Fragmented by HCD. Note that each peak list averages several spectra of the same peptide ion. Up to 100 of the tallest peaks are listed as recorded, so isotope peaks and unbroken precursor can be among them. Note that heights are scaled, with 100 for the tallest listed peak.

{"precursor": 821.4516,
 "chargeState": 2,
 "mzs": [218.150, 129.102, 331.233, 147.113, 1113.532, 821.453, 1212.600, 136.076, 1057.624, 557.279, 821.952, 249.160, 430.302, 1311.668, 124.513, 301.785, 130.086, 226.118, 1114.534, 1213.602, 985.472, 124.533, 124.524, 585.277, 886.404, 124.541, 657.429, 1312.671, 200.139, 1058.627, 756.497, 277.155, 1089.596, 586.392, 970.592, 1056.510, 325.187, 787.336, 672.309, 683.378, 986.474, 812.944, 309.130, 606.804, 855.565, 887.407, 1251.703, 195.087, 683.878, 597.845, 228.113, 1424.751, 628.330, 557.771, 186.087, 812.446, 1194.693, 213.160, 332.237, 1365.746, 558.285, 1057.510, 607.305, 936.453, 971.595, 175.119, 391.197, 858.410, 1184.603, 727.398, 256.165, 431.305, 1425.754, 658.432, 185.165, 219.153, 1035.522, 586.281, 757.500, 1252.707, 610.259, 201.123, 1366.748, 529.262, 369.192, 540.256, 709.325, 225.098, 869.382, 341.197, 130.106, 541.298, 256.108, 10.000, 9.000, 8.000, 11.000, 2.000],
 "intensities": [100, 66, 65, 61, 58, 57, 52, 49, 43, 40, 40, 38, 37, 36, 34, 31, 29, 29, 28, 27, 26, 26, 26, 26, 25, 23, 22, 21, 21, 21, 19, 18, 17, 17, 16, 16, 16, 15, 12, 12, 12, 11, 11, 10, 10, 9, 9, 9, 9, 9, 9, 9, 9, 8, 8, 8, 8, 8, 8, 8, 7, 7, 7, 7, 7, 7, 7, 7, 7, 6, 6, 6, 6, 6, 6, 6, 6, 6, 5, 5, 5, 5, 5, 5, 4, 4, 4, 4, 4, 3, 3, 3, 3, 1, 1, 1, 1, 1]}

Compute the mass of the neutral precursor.
1640.889 Da = 2 × (m/z − 1.00728).

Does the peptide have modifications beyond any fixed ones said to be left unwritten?
No.

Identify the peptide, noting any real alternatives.
YLNGHSDVVAGVVIAK
Estimated confidence: 99%
Runners-up: nothing close

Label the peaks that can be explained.
218.150 is y(2), 129.102 is y(1)-H2O, 331.233 is y(3), 147.113 is y(1), 1113.532 is b(11), 821.453 is prec 2+, 1212.600 is b(12), 136.076 is imm. Y, 1057.624 is y(11), 557.279 is a(5), 821.952 is prec 2+ 13C, 249.160 is a(2), 430.302 is y(4), 1311.668 is b(13), 130.086 is y(1)-NH3, 1114.534 is b(11) 13C, 1213.602 is b(12) 13C, 985.472 is b(9), 585.277 is b(5), 886.404 is b(8), 657.429 is y(7), 1312.671 is b(13) 13C, 200.139 is y(2)-H2O, 1058.627 is y(11) 13C, 756.497 is y(8), 277.155 is b(2), 586.392 is y(6), 970.592 is y(10), 1056.510 is b(10), 787.336 is b(7), 672.309 is b(6), 683.378 is y(14) 2+, 986.474 is b(9) 13C, 812.944 is prec-NH3 2+, 309.130 is int(NGH), 606.804 is b(12) 2+, 855.565 is y(9), 887.407 is b(8) 13C, 1251.703 is y(13), 195.087 is int(GH), 683.878 is y(14) 2+ 13C, 597.845 is y(12) 2+, 1424.751 is b(14), 812.446 is prec-H2O 2+, 1194.693 is y(12), 213.160 is int(VI), 332.237 is y(3) 13C, 1365.746 is y(14), 558.285 is a(5) 13C, 1057.510 is b(10) 13C, 607.305 is b(12) 2+ 13C, 971.595 is y(10) 13C, 391.197 is b(3), 858.410 is a(8), 1184.603 is a(12), 256.165 is int(GVV), 431.305 is y(4) 13C, 1425.754 is b(14) 13C, 658.432 is y(7) 13C, 185.165 is int(VI-CO), 219.153 is y(2) 13C, 586.281 is b(5) 13C, 757.500 is y(8) 13C, 1252.707 is y(13) 13C, 201.123 is y(2)-NH3, 1366.748 is y(14) 13C, 225.098 is int(HS), 869.382 is b(8)-NH3, 130.106 is y(1)-H2O 13C

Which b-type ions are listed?
b2, b3, b5, b6, b7, b8, b9, b10, b11, b12, b13 and b14.